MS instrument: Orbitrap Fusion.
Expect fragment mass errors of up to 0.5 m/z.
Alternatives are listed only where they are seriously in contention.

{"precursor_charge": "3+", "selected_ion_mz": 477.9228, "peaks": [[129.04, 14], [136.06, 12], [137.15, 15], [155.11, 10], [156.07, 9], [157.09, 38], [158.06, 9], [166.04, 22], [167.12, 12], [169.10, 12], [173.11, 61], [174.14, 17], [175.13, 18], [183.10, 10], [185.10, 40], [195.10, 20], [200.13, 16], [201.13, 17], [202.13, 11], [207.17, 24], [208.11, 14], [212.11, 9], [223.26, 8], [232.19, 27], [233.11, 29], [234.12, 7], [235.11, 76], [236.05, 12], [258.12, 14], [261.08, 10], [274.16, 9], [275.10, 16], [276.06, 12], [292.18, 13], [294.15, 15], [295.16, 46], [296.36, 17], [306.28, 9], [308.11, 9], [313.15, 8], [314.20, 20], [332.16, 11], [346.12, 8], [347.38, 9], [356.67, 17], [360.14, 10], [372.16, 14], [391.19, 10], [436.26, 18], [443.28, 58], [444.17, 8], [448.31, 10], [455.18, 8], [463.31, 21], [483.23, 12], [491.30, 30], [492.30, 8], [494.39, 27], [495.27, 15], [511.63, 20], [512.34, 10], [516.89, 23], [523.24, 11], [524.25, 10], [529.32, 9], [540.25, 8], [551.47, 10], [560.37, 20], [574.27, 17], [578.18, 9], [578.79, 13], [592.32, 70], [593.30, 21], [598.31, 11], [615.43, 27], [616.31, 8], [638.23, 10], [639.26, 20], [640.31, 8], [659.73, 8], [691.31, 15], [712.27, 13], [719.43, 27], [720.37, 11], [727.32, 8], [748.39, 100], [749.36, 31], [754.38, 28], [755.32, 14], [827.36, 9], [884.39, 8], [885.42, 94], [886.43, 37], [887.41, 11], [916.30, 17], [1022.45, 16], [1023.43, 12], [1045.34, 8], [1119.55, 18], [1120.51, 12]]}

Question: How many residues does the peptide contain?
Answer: 12 residues.

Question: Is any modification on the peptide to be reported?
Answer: Yes, the peptide has a heavy SILAC label on R12.

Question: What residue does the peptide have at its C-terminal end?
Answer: R = arginine.

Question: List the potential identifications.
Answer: IAQPHHGVPYFR(+10) (0.99)

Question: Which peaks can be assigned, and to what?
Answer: 748.39 -> y6 | 885.42 -> y7 | 592.32 -> y4 | 443.28 -> y7^2 | 295.16 -> b3-H2O | 185.10 -> y1 or b2 | 157.09 -> a2 | 886.43 -> y7+i | 749.36 -> y6+i | 593.30 -> y4+i | 314.20 -> y2-H2O | 560.37 -> y9^2 | 1119.55 -> y9 | 574.27 -> y4-H2O | 1022.45 -> y8 | 691.31 -> y5 | 495.27 -> y3 | 136.06 -> immonium Y | 1023.43 -> y8+i | 1120.51 -> y9+i | 332.16 -> y2 | 274.16 -> b5^2 | 659.73 -> y11^2 | 313.15 -> b3 | 346.12 -> y5^2

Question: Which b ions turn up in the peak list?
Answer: b3 and b5.